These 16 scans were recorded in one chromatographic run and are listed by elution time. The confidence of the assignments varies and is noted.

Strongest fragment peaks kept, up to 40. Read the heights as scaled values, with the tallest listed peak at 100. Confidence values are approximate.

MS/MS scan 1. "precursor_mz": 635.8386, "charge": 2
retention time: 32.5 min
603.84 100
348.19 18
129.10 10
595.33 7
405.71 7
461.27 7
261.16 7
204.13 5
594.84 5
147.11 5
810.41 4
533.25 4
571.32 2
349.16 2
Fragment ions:
147.11: y1
204.13: y2
261.16: y3
348.19: y4
461.27: y5
349.16: b7²⁺
810.41: b8
405.71: b8²⁺
129.10: y1-H2O
603.84: precursor-CH4SO²⁺
Suggested sequence: RM(ox)GHAGAIISGGK (99%)
Mods: oxidation on M2 | Intensity explained: 90% | Protein match: Succinate--CoA ligase [ADP-forming] subunit alpha (sucD, Q88FB3) | Order not fixed by the main ion series: R1-A7

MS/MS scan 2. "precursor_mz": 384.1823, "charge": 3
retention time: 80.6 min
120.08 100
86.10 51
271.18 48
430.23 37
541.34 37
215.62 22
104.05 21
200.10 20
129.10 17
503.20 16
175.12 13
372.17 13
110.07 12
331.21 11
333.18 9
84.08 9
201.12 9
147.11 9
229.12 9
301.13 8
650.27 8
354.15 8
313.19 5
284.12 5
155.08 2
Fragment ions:
147.11: y1
333.18: y3
430.23: y4
215.62: y4²⁺
301.13: b2
372.17: b3
503.20: b4
650.27: b5
129.10: y1-H2O
354.15: b3-H2O
155.08: int(PG)
284.12: int(PGE)
84.08: immonium K-NH3
104.05: immonium M
110.07: immonium H
120.08: immonium F
Suggested sequence: HYAMFAPGEK (99%)
Mods: none | Intensity explained: 59% | Protein match: tRNA/tmRNA (uracil-C(5))-methyltransferase (trmA, Q88E14) | Order not fixed by the main ion series: H1-Y2, G8-E9

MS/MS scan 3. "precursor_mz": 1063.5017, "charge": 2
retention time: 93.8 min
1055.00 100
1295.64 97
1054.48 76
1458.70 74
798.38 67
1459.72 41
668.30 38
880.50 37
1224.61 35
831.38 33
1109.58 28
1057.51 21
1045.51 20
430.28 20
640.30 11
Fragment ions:
430.28: y4
880.50: y8
1109.58: y10
1224.61: y11
1295.64: y12
1458.70: y13
798.38: y14²⁺
668.30: b7
640.30: a7
Suggested sequence: TSGVADHYADNDEHALAIAR (45%); TSGVADHYADNDEHALALAR (45%)
The I/L forms fit the peaks equally well.

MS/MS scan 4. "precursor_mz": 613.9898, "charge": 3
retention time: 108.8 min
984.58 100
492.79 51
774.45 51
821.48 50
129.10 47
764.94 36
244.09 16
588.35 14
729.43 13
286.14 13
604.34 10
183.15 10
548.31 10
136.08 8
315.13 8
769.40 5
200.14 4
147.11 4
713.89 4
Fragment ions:
588.35: y5
774.45: y7
984.58: y9
492.79: y9²⁺
713.89: y13²⁺
286.14: b3
548.31: y10-NH3²⁺
769.40: y14-NH3²⁺
244.09: int(NE)
315.13: int(NEA)
Suggested sequence: DGLQNEAQPISVADKVR (90%)
Mods: none | Intensity explained: 60% | Protein match: hydroxymethylglutaryl-CoA lyase (mvaB, Q88H25) | Order not fixed by the main ion series: D1-L3, N5-Q8, P9-I10, S11-V12, A13-R17

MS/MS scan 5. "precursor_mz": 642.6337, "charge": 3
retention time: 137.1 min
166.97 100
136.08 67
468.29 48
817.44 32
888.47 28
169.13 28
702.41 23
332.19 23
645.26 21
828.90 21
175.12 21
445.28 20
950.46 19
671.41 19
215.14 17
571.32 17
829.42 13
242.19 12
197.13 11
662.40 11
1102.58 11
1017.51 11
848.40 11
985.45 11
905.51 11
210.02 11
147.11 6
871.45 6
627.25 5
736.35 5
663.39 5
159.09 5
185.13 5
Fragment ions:
147.11: y1
332.19: y3
445.28: y4
702.41: y7
817.44: y8
888.47: y9
1017.51: y10
645.26: b5
871.45: y9-NH3
627.25: b5-H2O
136.08: immonium Y
159.09: immonium W
Suggested sequence: QDSWQYTEADGTVLGQK (99%)
Mods: none | Intensity explained: 38% | Protein match: Histidinol dehydrogenase (hisD, P59400) | Order not fixed by the main ion series: Q1-Q5, Y6-T7, G11-V13, G15-Q16

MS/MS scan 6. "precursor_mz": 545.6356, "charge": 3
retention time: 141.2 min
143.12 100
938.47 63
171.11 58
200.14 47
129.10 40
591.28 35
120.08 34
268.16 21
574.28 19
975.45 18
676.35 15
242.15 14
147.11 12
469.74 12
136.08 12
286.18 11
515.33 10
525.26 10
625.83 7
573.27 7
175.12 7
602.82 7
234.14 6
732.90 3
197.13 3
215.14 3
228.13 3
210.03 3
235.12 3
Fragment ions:
147.11: y1
591.28: y5
938.47: y8
469.74: y8²⁺
625.83: y11²⁺
676.35: y12²⁺
732.90: y13²⁺
171.11: b2
129.10: y1-H2O
573.27: y5-H2O
525.26: y9-NH3²⁺
143.12: a2
197.13: int(LT-H2O)
215.14: int(LT)
235.12: int(PH)
242.15: int(IQ)
268.16: int(LTA-H2O)
286.18: int(LTA)
Suggested sequence: AVLTAIQPHLPESMK (90%)
Mods: none | Intensity explained: 72% | Protein match: Inositol-1-monophosphatase (suhB, Q88PL2) | Order not fixed by the main ion series: A1-V2, A5-Q7, P8-L10, P11-M14

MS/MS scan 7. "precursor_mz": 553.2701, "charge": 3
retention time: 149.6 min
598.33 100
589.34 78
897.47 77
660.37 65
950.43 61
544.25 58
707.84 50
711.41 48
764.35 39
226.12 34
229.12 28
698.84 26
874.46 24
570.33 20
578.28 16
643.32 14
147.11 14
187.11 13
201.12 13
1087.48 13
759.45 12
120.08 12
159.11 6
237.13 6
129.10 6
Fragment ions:
147.11: y1
578.28: y6
764.35: y7
950.43: y8
1087.48: y9
544.25: y9²⁺
643.32: y11²⁺
707.84: y12²⁺
129.10: y1-H2O
698.84: y12-H2O²⁺
226.12: b3-H2O
Suggested sequence: GSVEVVHWWTSGGEK (99%)
Mods: none | Intensity explained: 40% | Protein match: Mannose/glucose ABC transporter, glucose-binding periplasmic protein (gtsA, Q88P38) | Order not fixed by the main ion series: G1-V3, T10-E14
Probable co-eluting peptide: VREGGVLADVAPTMLK, charge 3, m/z 552.64; its peaks: y5 589.34, b6 598.33, y6 660.37, b7 711.41, y8 874.46, b9 897.47

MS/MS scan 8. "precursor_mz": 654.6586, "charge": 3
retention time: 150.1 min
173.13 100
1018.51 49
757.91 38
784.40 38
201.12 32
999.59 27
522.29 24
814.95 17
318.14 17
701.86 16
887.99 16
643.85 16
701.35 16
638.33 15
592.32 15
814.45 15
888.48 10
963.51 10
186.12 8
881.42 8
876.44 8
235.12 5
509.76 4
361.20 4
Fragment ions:
784.40: y6
1018.51: y8
509.76: y8²⁺
638.33: y11²⁺
881.42: y15²⁺
201.12: b2
173.13: a2
235.12: int(PH)
Suggested sequence: TVEDEISGLPHPVYYSR (90%)
Mods: none | Intensity explained: 49% | Protein match: DNA (cytosine-5-)-methyltransferase (PP_3989, Q88FU3) | Order not fixed by the main ion series: T1-V2, E3-I6, S7-L9, P10-H11, P12-R17

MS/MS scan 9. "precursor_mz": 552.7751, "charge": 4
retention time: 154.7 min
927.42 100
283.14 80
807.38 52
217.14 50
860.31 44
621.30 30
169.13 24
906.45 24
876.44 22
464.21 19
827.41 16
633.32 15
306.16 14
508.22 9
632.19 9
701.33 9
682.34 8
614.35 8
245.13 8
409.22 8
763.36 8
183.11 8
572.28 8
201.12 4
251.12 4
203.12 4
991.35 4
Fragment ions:
409.22: y3
572.28: y4
701.33: y5
927.42: y7
464.21: y7²⁺
763.36: y12²⁺
827.41: y13²⁺
633.32: y15³⁺
682.34: y16³⁺
283.14: a2
217.14: int(ML-CO)
245.13: int(ML)
Suggested sequence: YFMLKQDNIKPEEYFSR (99%)
Mods: none | Intensity explained: 56% | Protein match: Phosphonate transport system-binding protein (ptxB, Q88PM6) | Order not fixed by the main ion series: M3-L4, Q6-K10, P11-E12, F15-R17

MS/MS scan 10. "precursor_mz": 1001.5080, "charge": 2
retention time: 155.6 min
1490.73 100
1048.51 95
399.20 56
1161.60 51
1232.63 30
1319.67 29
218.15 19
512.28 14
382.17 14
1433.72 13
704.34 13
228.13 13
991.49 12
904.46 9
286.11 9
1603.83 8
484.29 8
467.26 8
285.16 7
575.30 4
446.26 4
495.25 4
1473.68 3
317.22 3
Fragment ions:
218.15: y2
317.22: y3
446.26: y4
575.30: y5
704.34: y6
904.46: y8
991.49: y9
1048.51: y10
1161.60: y11
1232.63: y12
1319.67: y13
1433.72: y14
1490.73: y15
1603.83: y16
228.13: b2
285.16: b3
399.20: b4
512.28: b5
382.17: b4-NH3
495.25: b5-NH3
484.29: a5
286.11: int(NGN)
Suggested sequence: INGNIGNSALGSSIEEEVAK (99%)
Mods: none | Intensity explained: 98% | Protein match: Phosphomethylpyrimidine synthase (thiC, Q88DA5) | Order not fixed by the main ion series: I1-N2, S13-I14, A19-K20

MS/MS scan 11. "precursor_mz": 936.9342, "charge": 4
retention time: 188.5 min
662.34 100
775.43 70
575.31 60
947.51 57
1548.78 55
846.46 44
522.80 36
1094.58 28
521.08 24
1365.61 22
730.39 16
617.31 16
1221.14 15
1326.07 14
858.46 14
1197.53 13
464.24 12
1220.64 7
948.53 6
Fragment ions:
575.31: y5
662.34: y6
775.43: y7
846.46: y8
947.51: y9
1094.58: y10
617.31: b5
730.39: b6
858.46: b7
1197.53: b22²⁺
1326.07: b24²⁺
464.24: b8-H2O²⁺
Suggested sequence: M(ox)RELALQSANGSNSDDDRASMQQEFTALSGELTR (90%)
Mods: oxidation on M1 | Intensity explained: 73% | Protein match: Flagellin (fliC, Q88ES5) | Order not fixed by the main ion series: M1-A5, S8-Q22, Q23-E24, G30-R34

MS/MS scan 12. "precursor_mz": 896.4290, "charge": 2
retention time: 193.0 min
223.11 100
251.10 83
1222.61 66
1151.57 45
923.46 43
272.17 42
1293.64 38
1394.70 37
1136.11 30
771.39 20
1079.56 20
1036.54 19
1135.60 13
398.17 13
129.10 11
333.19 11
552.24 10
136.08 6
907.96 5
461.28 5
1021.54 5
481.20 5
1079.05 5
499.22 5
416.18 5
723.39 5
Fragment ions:
333.19: y2
461.28: y3
723.39: y5
923.46: y7
1036.54: y8
1151.57: y9
1222.61: y10
1293.64: y11
1394.70: y12
771.39: y13²⁺
251.10: b2
398.17: b3
499.22: b4
129.10: y1-H2O
481.20: b4-H2O
552.24: b5-H2O
223.11: a2
136.08: immonium Y
Suggested sequence: SYFTAADIAEFDKWK (99%)
Mods: none | Intensity explained: 81% | Protein match: Tail-specific protease prc (prc, Q88M55) | Order not fixed by the main ion series: S1-Y2, A9-E10, F11-D12, W14-K15

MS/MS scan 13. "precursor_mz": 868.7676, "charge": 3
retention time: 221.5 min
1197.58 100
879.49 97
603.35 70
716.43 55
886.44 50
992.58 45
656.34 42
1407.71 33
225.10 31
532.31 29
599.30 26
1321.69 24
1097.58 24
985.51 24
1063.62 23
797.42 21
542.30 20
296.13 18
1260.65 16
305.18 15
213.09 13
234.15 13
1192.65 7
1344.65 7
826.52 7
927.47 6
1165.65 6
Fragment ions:
886.44: y8
985.51: y9
1197.58: y11
599.30: y11²⁺
1344.65: y12
927.47: b9
1097.58: b11
1260.65: b12
1407.71: b13
Suggested sequence: SRLGMPEVGIGYFPDVGGSYFLSR (90%)
Mods: none | Intensity explained: 35% | Protein match: 3-hydroxyisobutyryl-CoA hydrolase (PP_3491, Q88H70) | Order not fixed by the main ion series: S1-G9, I10-G11, P14-D15, G17-R24

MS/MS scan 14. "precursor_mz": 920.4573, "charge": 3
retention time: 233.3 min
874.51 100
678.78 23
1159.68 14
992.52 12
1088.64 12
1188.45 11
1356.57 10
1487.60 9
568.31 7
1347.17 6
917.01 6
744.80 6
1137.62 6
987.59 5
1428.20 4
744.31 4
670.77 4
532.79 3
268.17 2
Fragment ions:
874.51: y8
987.59: y9
1088.64: y10
1159.68: y11
1188.45: b10
1356.57: b12
678.78: b12²⁺
1487.60: b13
744.31: b13²⁺
Suggested sequence: TADNWHAYNDPAMIATLPAAALLYR (90%)
Mods: none | Intensity explained: 77% | Protein match: Uncharacterized protein (PP_3130, Q88I71) | Order not fixed by the main ion series: T1-D10, P11-A12, P18-R25

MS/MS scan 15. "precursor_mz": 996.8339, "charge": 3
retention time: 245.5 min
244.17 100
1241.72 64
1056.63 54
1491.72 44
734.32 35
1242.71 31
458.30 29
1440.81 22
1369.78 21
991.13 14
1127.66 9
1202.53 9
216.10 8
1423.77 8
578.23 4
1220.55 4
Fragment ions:
244.17: y2
458.30: y4
1056.63: y10
1127.66: y11
1241.72: y12
1369.78: y13
1440.81: y14
578.23: b5
734.32: b7
1423.77: y14-NH3
1202.53: b12-H2O
216.10: int(SQ)
Suggested sequence: FM(ox)GPEGVGNDSISQIAQNASEGLLVTLPK (90%)
Mods: oxidation on M2 | Intensity explained: 80% | Protein match: Branched-chain amino acids ABC transporter-periplasmic leucine binding subunit (livK, Q88NR4) | Order not fixed by the main ion series: F1-E5, G6-V7, G8-I15, S20-V25, T26-L27, P28-K29

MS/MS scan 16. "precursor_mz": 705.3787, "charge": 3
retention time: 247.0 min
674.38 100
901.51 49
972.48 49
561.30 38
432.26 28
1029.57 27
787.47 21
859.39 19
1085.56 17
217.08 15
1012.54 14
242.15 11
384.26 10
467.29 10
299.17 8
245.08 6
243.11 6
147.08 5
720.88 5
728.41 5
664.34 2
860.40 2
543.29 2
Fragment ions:
432.26: y4
561.30: y5
674.38: y6
787.47: y7
901.51: y8
1029.57: y9
245.08: b2
859.39: b9
972.48: b10
1085.56: b11
543.29: b11²⁺
664.34: b13²⁺
720.88: b14²⁺
1012.54: y9-NH3
217.08: a2
242.15: int(LQ)
243.11: int(QN)
Suggested sequence: DEGGFKGPALLQNILESGLR (90%)
Mods: none | Intensity explained: 91% | Protein match: Cell division protein ZipA (zipA, Q88F24) | Order not fixed by the main ion series: D1-E2, G3-A9, S17-R20

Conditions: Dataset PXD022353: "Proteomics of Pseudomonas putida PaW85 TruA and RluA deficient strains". Sample source (organism): Pseudomonas putida KT2440. Sample details: strain: PaW85 (KT2440 isogenic); material: whole cells; genotype: truA deletion; medium: M9 glucose + casamino acids; time: mid-log phase. Digest: trypsin. Instrument used: LTQ Orbitrap XL.